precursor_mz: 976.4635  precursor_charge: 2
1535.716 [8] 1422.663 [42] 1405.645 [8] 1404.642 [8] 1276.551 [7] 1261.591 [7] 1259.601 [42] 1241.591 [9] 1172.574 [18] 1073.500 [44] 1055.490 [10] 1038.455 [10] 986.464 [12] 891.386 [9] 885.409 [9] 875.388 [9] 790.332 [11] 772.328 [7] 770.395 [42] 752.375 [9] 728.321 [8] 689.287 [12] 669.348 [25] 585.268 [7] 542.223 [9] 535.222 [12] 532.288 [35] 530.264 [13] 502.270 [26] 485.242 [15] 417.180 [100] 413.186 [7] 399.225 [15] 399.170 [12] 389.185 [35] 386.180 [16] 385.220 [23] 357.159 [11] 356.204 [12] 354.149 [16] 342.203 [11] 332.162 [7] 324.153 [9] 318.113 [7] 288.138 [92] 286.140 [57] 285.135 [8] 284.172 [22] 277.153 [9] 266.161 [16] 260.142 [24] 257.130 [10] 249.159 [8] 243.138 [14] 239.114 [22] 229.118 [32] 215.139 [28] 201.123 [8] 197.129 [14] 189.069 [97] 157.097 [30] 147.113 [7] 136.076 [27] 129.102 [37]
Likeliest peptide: MGVEIYSVSTDTHFTHK
Posterior probability: 99%
Other candidates: none found
Modified residues: none
Chemical formula: C86H130N22O28S
Matched intensity: 78%
Bond coverage: 14 of 16
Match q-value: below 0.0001
Protein match: Alkyl hydroperoxide reductase C (ahpC, B4ETU3)
Species: Proteus mirabilis
Precursor neutral mass: 1950.912 Da
Order not shown by the fragments: M1-G2, T10-D11
Peaks accounted for:
- y1-H2O, 129.102
- imm Y, 136.076
- y1, 147.113
- int GV, 157.097
- b2, 189.069
- int VE-CO, 201.123
- int VE, 229.118
- int TH, 239.114
- int IY-CO, 249.159
- a3, 260.142
- y2-H2O, 266.161
- int IY, 277.153
- y2, 284.172
- int HF, 285.135
- int GVE, 286.140
- b3, 288.138
- int VEI, 342.203
- y3, 385.220
- int THF, 386.180
- a4, 389.185
- b4-H2O, 399.170
- int GVEI, 399.225
- b4, 417.180
- a5, 502.270
- b5, 530.264
- y4, 532.288
- y5, 669.348
- y6, 770.395
- y8, 986.464
- y9-H2O, 1055.490
- y9, 1073.500
- y10, 1172.574
- y11-H2O, 1241.591
- y11, 1259.601
- y12-H2O, 1404.642
- y12-NH3, 1405.645
- y12, 1422.663

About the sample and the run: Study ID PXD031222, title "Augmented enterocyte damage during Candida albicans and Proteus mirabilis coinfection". The study covers Candida albicans and Proteus mirabilis HI4320. Conditions of this sample: strain: HI4320; medium: KBM cell culture medium; treatment: none (unconditioned medium); time: 5 h. Enzyme: trypsin. Spectra were acquired on Q Exactive HF.